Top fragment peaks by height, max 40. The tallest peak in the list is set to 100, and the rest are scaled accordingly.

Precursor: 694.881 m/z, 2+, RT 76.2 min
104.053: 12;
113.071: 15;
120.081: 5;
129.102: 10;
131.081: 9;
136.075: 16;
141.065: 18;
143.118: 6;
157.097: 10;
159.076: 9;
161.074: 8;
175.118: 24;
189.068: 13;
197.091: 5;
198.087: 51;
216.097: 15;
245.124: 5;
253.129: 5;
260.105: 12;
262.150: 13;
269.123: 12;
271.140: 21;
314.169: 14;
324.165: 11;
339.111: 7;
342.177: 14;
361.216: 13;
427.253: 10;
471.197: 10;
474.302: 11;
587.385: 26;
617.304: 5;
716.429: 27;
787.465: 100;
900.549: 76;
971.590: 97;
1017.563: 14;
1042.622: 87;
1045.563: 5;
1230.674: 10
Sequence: GTGMAALAELLVSR
Probability correct: 0.80
Also possible: GTGMAALAEILVSR (0.15)
I/L variants: identical fragment masses.
Fragment annotation under the best match: 175.118 [y1]; 262.150 [y2]; 361.216 [y3]; 474.302 [y4]; 587.385 [y5]; 716.429 [y6]; 787.465 [y7]; 900.549 [y8]; 971.590 [y9]; 1042.622 [y10]; 1230.674 [y12]; 159.076 [b2]; 216.097 [b3]; 245.124 [y2-NH3]; 141.065 [b2-H2O]; 198.087 [b3-H2O]; 471.197 [b6-H2O]; 131.081 [a2]; 161.074 [GM-CO internal]; 189.068 [GM internal]; 260.105 [GMA internal]; 314.169 [LAE internal]; 427.253 [LAEL internal]; 104.053 [M immonium]

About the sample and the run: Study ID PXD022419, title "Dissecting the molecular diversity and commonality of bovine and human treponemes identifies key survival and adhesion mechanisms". Protease for the digest: trypsin. Spectra were acquired on Q Exactive.